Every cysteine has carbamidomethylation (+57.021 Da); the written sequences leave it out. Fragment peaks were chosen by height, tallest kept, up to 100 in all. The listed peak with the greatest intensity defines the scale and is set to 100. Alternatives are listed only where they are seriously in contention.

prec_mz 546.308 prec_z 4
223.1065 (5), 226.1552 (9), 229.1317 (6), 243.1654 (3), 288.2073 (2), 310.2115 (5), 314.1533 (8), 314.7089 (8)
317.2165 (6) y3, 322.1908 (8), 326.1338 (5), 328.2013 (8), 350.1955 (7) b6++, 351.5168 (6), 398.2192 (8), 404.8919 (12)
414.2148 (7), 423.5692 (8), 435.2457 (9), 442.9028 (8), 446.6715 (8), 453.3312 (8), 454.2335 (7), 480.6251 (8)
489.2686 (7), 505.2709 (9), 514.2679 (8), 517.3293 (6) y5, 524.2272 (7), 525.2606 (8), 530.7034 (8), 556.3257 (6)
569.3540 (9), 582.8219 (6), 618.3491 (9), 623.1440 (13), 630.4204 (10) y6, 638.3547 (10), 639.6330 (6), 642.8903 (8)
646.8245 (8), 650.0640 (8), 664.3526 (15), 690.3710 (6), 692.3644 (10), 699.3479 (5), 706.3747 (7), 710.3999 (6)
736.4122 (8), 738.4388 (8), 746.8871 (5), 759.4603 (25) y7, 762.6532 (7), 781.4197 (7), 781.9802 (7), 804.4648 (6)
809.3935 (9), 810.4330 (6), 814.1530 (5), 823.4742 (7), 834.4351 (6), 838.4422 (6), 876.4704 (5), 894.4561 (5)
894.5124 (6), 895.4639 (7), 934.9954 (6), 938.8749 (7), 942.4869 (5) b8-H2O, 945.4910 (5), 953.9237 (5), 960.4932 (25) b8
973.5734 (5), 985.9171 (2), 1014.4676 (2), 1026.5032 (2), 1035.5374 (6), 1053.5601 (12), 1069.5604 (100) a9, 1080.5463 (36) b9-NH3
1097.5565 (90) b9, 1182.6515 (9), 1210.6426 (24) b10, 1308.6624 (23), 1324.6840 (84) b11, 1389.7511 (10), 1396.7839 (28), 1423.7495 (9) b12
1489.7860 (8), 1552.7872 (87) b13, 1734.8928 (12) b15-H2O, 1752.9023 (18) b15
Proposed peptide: GTLRRDFNHINVELSLLGK (prob. 99%)
PTMs: none
Elemental formula: C96H160N30O28
Calculated monoisotopic mass: 2181.2018 Da
Matched intensity: 49%
Cleavages seen: 10 of 18
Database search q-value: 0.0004
Measured neutral mass: 2181.203 Da

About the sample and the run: organism=Mus musculus. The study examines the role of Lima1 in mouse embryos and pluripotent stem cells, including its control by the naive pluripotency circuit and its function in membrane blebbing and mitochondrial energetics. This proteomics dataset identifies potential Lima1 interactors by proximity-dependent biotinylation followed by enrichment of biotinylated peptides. Recorded for this sample: treatment: proximity-dependent biotinylation of Lima1 interactors; extract: anti-biotin antibody enrichment of biotinylated peptides. Digestion was done with trypsin. Mass spectrometer used: timsTOF Pro. The software merged each recognised isotope cluster into one peak at charge 1.